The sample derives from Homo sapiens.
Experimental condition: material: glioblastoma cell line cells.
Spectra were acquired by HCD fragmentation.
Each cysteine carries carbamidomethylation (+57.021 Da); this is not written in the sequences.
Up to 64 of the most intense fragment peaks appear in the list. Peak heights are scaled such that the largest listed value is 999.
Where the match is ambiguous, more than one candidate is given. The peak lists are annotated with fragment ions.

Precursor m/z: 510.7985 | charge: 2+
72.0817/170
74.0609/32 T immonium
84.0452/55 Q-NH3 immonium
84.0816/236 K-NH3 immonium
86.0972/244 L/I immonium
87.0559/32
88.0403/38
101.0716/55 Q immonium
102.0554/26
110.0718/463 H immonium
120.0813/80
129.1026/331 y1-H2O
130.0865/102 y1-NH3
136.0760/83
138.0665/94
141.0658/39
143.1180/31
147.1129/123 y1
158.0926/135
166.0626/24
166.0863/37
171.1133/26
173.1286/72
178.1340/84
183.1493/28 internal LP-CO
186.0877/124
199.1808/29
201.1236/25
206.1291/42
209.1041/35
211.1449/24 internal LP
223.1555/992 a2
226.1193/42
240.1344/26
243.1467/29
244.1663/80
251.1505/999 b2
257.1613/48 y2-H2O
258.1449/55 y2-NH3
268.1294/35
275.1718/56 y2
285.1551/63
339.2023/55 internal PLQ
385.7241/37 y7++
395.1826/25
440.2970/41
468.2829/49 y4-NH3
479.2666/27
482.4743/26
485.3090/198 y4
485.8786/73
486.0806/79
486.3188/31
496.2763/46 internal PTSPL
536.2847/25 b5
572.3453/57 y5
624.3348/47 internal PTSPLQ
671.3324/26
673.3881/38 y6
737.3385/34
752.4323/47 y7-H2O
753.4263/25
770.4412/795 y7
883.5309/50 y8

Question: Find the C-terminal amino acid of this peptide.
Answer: Lysine (K)

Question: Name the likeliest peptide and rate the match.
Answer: HLPTSPLQK
How sure: 0.99

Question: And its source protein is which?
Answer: Ubiquinone biosynthesis protein COQ4 homolog, mitochondrial (COQ4, Q9Y3A0), residues 41 to 49.

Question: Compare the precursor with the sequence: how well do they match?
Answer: Computed m/z 510.7955, giving +5.9 ppm error.

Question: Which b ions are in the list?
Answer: b2 and b5.